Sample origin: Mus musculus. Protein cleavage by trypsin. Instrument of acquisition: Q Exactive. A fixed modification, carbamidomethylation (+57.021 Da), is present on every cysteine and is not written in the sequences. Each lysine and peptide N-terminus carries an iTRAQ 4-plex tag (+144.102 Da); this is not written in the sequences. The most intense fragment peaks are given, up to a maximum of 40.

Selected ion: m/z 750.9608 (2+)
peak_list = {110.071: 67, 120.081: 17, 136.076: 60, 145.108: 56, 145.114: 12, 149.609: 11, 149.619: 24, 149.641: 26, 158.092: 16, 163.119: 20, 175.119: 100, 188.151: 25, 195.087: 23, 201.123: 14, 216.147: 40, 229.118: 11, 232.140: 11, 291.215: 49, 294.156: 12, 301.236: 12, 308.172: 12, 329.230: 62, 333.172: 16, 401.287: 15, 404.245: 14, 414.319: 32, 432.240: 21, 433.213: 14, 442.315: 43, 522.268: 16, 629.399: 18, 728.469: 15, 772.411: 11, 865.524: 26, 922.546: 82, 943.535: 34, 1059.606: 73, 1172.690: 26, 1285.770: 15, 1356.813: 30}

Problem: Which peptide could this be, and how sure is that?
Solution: ALLHGHVVELLR, 99%

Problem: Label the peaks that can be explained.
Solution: imm(H) (110.071), tag ion (145.108), y1-NH3 (158.092), y1 (175.119), a1 (188.151), int(HG) (195.087), int(VE-CO) (201.123), b1 (216.147), int(VE) (229.118), int(GHV) (294.156), a2 (301.236), int(LHG) (308.172), b2 (329.230), y3 (401.287), a3 (414.319), b3 (442.315), y5 (629.399), y6 (728.469), y7 (865.524), y8 (922.546), y9 (1059.606), y10 (1172.690), y11 (1285.770)

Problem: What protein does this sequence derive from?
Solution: Glycerol-3-phosphate acyltransferase 1, mitochondrial (Gpam, Q61586), residues 294 to 305.